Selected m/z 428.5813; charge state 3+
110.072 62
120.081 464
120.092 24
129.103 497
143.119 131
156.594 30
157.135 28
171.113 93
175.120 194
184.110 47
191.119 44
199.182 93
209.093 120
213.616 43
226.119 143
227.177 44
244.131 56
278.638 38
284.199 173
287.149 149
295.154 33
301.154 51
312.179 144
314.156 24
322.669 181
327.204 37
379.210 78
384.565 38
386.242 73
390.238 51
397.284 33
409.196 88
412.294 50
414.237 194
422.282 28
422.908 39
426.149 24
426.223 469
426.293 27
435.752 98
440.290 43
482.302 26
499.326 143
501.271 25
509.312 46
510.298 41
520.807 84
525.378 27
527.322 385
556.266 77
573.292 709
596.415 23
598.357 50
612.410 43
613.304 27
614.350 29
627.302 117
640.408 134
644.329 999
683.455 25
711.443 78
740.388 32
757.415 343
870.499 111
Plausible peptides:
1. DKGILLAFNHR (prob. 0.98)
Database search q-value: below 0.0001 | Protein match: glycerol-3-phosphate dehydrogenase (DEACI_1301, A0A8S0W2E3) | Protein positions: 226-236 | Organism: Acididesulfobacillus acetoxydans | Precursor neutral mass: 1282.722 Da | Order taken from the database: none
What each peak is: 175.120 -> y1+ | 312.179 -> y2+ | 156.594 -> y2++ | 426.223 -> y3+ | 213.616 -> y3++ | 573.292 -> y4+ | 287.149 -> y4++ | 644.329 -> y5+ | 322.669 -> y5++ | 757.415 -> y6+ | 379.210 -> y6++ | 870.499 -> y7+ | 435.752 -> y7++ | 520.807 -> y9++ | 390.238 -> y10+++ | 244.131 -> b2+ | 301.154 -> b3+ | 414.237 -> b4+ | 527.322 -> b5+ | 640.408 -> b6+ | 711.443 -> b7+ | 295.154 -> y2-NH3+ | 409.196 -> y3-NH3+ | 556.266 -> y4-NH3+ | 278.638 -> y4-NH3++ | 627.302 -> y5-NH3+ | 314.156 -> y5-NH3++ | 740.388 -> y6-NH3+ | 226.119 -> b2-H2O+ | 509.312 -> b5-H2O+ | 510.298 -> b5-NH3+ | 386.242 -> a4+ | 499.326 -> a5+ | 612.410 -> a6+ | 422.908 -> precursor-NH3+++ | 143.119 -> internal-GI-CO | 171.113 -> internal-GI | 199.182 -> internal-IL-CO | 227.177 -> internal-IL | 284.199 -> internal-GIL | 397.284 -> internal-GILL | 412.294 -> internal-KGIL | 110.072 -> Imm-H | 120.081 -> Imm-F

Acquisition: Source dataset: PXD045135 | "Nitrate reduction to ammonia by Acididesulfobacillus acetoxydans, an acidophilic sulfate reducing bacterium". Sample from Acididesulfobacillus acetoxydans. Recorded for this sample: strain: DSM 29876; material: cells; medium: anoxic basal medium with glycerol and yeast extract; time: mid-exponential phase; treatment: nitrate as electron acceptor (20 mM nitrate). Cleavage enzyme: trypsin. Peptides were fragmented with HCD and the spectra were recorded on Orbitrap Exploris 480.